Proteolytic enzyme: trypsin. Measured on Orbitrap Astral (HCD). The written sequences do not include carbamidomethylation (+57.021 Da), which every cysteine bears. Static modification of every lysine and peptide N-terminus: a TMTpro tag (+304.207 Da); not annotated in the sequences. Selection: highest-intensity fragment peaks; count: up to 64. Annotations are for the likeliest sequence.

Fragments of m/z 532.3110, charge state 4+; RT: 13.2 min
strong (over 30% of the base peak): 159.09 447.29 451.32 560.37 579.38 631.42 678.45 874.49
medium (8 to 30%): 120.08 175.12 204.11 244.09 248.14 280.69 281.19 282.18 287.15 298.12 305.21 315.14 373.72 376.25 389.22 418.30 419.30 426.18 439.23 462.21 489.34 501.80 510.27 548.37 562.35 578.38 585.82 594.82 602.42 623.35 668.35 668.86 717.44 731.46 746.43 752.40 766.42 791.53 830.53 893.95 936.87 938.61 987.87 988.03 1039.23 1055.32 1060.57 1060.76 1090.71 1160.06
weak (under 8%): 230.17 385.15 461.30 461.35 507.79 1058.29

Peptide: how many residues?
Its length is 13 residues.

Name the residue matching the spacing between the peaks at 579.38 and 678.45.
The gap amounts to 99.07; the matching residue is valine (V) at residue mass 99.07.

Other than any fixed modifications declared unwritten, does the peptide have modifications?
No, nothing to report.

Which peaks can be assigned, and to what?
447.29 (b2); 451.32 (y1); 560.37 (b3); 159.09 (immonium W); 579.38 (y2); 874.49 (b6); 631.42 (b4); 678.45 (y3); 746.43 (b5); 376.25 (b1); 562.35 (y2-NH3); 315.14 (QW internal); 462.21 (WQF internal); 305.21 (whole tag); 120.08 (immonium F); 389.22 (QFL internal); 791.53 (y4); 244.09 (DQ internal); 419.30 (a2); 287.15 (QW-CO internal); 1060.57 (b7)

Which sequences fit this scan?
AALADQWQFLVQK, 99%